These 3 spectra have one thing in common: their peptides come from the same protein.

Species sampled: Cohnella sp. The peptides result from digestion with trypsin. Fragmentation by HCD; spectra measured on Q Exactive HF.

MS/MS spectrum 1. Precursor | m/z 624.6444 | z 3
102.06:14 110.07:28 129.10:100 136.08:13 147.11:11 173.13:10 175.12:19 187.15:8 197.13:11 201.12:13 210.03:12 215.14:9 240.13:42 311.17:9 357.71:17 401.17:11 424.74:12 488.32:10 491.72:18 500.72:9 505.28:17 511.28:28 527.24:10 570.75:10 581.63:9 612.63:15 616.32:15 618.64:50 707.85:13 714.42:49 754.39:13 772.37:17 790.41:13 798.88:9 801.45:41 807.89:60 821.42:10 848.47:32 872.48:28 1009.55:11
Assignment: EKAEEFEHASPETVIR (99%)
Fragment matches: 807.89: y14++, 618.64: precursor-H2O+++, 714.42: y6+, 240.13: b2-H2O+, 801.45: y7+, 872.48: y8+, 110.07: immonium H, 175.12: y1+, 491.72: b8-H2O++, 505.28: y9++, 772.37: y13++, 357.71: y6++, 102.06: a1+, 201.12: internal-TV, 707.85: y12++, 1009.55: y9+, 570.75: b10-H2O++, 173.13: internal-TV-CO, 527.24: b9-H2O++, 488.32: y4+, 798.88: y14-H2O++, 581.63: y15+++, 500.72: b8++, 311.17: b3-H2O+

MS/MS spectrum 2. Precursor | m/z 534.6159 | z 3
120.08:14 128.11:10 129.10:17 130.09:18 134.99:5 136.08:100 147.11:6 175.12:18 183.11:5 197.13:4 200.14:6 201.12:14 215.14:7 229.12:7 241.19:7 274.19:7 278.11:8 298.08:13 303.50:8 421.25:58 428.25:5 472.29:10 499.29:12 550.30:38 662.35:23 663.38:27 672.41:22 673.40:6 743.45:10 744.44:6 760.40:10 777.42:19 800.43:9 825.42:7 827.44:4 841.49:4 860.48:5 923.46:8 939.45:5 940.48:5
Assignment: DKLAAYYNLEFVR (98%)
Fragment matches: 136.08: immonium Y, 421.25: y3+, 550.30: y4+, 663.38: y5+, 662.35: b6+, 777.42: y6+, 175.12: y1+, 120.08: immonium F, 499.29: b5+, 760.40: y6-NH3+, 923.46: y7-NH3+, 278.11: internal-YN, 274.19: y2+, 825.42: b7+, 428.25: b4+, 940.48: y7+, 939.45: b8+

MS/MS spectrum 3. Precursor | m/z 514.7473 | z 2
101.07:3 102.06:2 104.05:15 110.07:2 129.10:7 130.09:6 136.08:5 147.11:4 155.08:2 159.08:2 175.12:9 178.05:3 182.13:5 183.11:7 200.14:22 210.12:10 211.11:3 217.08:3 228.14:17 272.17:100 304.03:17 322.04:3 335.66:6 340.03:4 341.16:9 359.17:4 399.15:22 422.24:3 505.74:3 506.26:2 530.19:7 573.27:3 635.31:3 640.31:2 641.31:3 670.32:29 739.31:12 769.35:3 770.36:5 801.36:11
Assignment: QVMPGEDPR (99%)
Fragment matches: 272.17: y2+, 670.32: y6+, 200.14: a2+, 399.15: internal-PGED, 228.14: b2+, 104.05: immonium M, 739.31: b7-H2O+, 801.36: y7+, 210.12: b2-H2O+, 175.12: y1+, 341.16: b3-H2O+, 335.66: y6++, 359.17: b3+, 505.74: precursor-H2O++, 101.07: a1+, 573.27: y5+, 211.11: b2-NH3+, 155.08: internal-PG, 102.06: immonium E

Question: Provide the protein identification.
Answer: Adenosine 5'-phosphosulfate reductase (cysH, A0ABT6T9C4, Cohnella hashimotonis).

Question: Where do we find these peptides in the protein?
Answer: EKAEEFEHASPETVIR (12-27), DKLAAYYNLEFVR (79-91), QVMPGEDPR (206-214).

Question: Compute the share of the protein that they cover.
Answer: The peptides cover 38 of the 230 residues, i.e. 17%.